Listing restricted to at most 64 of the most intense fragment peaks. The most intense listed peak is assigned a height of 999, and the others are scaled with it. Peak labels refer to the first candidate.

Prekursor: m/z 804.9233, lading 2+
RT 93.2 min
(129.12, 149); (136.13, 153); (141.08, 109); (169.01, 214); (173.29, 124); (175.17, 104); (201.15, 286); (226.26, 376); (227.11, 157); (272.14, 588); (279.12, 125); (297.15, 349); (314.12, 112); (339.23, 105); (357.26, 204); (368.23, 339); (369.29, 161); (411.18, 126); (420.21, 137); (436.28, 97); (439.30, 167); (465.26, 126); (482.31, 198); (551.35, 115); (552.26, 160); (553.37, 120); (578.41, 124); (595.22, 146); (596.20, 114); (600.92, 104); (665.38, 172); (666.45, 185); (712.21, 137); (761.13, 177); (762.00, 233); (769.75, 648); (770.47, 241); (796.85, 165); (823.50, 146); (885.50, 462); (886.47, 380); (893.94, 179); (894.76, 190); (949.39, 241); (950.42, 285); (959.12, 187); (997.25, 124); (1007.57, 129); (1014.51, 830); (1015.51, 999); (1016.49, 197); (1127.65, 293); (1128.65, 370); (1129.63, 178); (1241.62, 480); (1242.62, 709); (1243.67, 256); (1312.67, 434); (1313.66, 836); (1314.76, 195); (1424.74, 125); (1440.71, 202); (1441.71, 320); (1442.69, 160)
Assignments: 1014.51 (y_8); 769.75 (y_13++); 1241.62 (y_10); 885.50 (y_7); 1312.67 (y_11); 297.15 (b_3); 368.23 (b_4); 1127.65 (y_9); 169.01 (b_2); 1440.71 (y_12); 482.31 (b_5); 665.38 (y_5); 439.30 (y_3); 552.26 (y_4); 136.13 (imm(Y)); 595.22 (b_6); 465.26 (b_5-NH3); 279.12 (b_3-H2O); 578.41 (b_6-NH3); 141.08 (a_2); 175.17 (y_1)
Leading candidate: APQANIEGYILTYR
P(correct): 99%
Mods: none | Monoisotopic mass: 1607.8308 Da | Share of listed intensity explained: 36% | Bond coverage: 11 of 13 | Protein: Tenascin N (tnn, F1QSR3) | Protein positions: 720-733 | Precursor neutral mass: 1607.832 Da | Order not shown by the fragments: G8-Y9, T12-Y13

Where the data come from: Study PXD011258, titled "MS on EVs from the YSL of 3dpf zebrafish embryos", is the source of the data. This one is from Danio rerio. Embryos dissociated with collagenase I; exosomes isolated from supernatant by ultracentrifugation; GFP-trap enrichment; nanoLC C18 100 min gradient on Orbitrap Fusion, HCD with ion trap MS2. Protease for the digest: trypsin. Fragmentation by HCD; spectra measured on LTQ Orbitrap. Fragment masses are of low resolution, good to about 0.5 m/z.